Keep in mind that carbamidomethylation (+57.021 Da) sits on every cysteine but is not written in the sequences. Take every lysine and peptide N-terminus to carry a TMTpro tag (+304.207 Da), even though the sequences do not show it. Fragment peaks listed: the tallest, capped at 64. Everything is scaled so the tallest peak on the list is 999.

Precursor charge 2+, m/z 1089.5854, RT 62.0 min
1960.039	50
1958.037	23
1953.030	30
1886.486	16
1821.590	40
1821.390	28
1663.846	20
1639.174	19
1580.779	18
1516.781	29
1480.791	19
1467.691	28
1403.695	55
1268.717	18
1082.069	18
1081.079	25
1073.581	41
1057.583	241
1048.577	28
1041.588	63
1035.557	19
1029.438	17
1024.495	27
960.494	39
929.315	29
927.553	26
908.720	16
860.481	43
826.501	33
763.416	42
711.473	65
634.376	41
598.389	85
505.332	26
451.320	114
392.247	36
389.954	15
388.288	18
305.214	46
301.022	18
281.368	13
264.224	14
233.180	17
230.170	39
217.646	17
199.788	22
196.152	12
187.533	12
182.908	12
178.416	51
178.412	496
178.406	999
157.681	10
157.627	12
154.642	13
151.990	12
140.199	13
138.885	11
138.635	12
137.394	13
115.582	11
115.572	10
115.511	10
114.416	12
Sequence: SLEEM[Oxidation]NINTDIFK
Assignment confidence: 0.99
Elemental formula: C83[13C]14H158N18[15N]4O31S | Error: +1.3 ppm | Bonds covered: 12 of 12 | Species: Homo sapiens | Measured neutral mass: 2177.156 Da | Residues whose order the peaks leave open: none
Explained peaks:
y1+: 451.320
y2+: 598.389
y3+: 711.473
y4+: 826.501
y5+: 927.553
y6+: 1041.588
y8+: 1268.717
b1+: 392.247
b2+: 505.332
b3+: 634.376
b4+: 763.416
b6+: 1024.495
b10+: 1467.691
b11+: 1580.779
y10-CH4SO+: 1480.791
b6-CH4SO+: 960.494
b7-CH4SO+: 1073.581
b10-CH4SO+: 1403.695
b11-CH4SO+: 1516.781
b12-CH4SO+: 1663.846
p-CH4SO++: 1057.583
p-NH3++: 1081.079
whole tag: 305.214

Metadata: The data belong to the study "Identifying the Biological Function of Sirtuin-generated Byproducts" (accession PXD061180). Sample from Homo sapiens. Conditions of this sample: strain: HCT116; material: cell lysate; extract: soluble fraction after 48-58 °C heat gradient; multiplexed treatments: water control, O-acetyl-ADP-ribose, ADP-ribose, nicotinamide, NAD, AMP (1 mM each). Proteolysis was carried out with trypsin. The fragmentation method was HCD, and the measurements were made on Orbitrap Fusion Lumos.